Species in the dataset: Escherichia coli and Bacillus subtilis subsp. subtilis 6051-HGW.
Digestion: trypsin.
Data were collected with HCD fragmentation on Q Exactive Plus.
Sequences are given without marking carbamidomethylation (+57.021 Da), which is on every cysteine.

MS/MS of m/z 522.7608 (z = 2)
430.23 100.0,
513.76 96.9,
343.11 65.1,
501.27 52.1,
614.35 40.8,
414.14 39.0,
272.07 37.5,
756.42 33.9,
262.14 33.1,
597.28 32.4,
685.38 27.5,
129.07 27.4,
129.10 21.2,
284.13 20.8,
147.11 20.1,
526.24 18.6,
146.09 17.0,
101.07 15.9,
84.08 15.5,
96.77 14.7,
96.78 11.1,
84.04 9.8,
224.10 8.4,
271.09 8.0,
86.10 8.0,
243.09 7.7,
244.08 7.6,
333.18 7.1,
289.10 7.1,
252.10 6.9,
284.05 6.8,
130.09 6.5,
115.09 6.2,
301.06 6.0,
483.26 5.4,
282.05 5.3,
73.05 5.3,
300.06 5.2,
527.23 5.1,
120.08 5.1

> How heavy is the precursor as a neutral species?
1043.507 Da, found by subtracting 1.00728 from the m/z and multiplying the difference by 2.

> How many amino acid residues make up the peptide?
Number of residues: 10.

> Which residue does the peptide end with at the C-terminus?
K (lysine).

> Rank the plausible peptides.
1) QCAALAPADK, 0.99

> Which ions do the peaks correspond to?
y1 (147.11), y2 (262.14), y3 (333.18), y4 (430.23), y5 (501.27), y6 (614.35), y7 (685.38), y8 (756.42), b2 (289.10), y1-H2O (129.10), y1-NH3 (130.09), y5-H2O (483.26), b2-H2O (271.09), b2-NH3 (272.07), b3-NH3 (343.11), b4-NH3 (414.14), b5-H2O (526.24), b5-NH3 (527.23), b6-H2O (597.28), a1 (101.07), precursor-H2O++ (513.76), internal PAD (284.13), imm(Q-NH3) (84.04), imm(K-NH3) (84.08), imm(L/I) (86.10)

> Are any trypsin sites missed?
The peptide contains none.